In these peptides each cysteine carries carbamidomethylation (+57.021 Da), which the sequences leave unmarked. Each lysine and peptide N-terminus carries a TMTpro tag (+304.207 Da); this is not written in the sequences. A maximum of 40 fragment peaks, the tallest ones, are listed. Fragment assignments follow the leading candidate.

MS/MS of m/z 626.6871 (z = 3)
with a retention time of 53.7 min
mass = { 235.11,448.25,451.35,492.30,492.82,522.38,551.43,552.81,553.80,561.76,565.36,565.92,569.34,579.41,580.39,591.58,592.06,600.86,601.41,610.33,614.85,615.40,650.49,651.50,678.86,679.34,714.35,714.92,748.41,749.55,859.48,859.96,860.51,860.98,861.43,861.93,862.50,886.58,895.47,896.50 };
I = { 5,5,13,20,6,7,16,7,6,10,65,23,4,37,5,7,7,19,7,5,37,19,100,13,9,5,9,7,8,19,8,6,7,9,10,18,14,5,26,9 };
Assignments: 451.35: y1+, 522.38: y2+, 579.41: y3+, 650.49: y4+, 749.55: y5+, 886.58: y6+, 565.92: y8++, 748.41: b6+, 895.47: b7+, 448.25: b7++, 565.36: b9++, 614.85: b10++, 678.86: b12++, 714.35: b13++, 492.30: a3+ or y7++, 580.39: y3+ isotope, 896.50: b7+ isotope
Putative peptide: ASGGGNFPHVAGAK
Posterior probability: 99%
Modifications: only the fixed ones; Chemical formula: C71[13C]14H134N20[15N]4O23; Theoretical neutral mass: 1877.0405 Da; Mass error: -0.5 ppm; Bonds covered: 8 of 13; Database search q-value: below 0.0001; From protein: 2',3'-cyclic-nucleotide 2'-phosphodiesterase (KY5_1974, A0A291Q5V7); Residues: 544-557

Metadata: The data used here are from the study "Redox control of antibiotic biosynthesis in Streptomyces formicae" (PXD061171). Organism(s): Streptomyces formicae. Recorded for this sample: material: whole-cell biomass; medium: SFM agar; time: 5 days growth. The peptides come from proteins digested with trypsin. Which instrument and fragmentation? Orbitrap Eclipse and CID. Fragment m/z values are accurate only to about 0.5.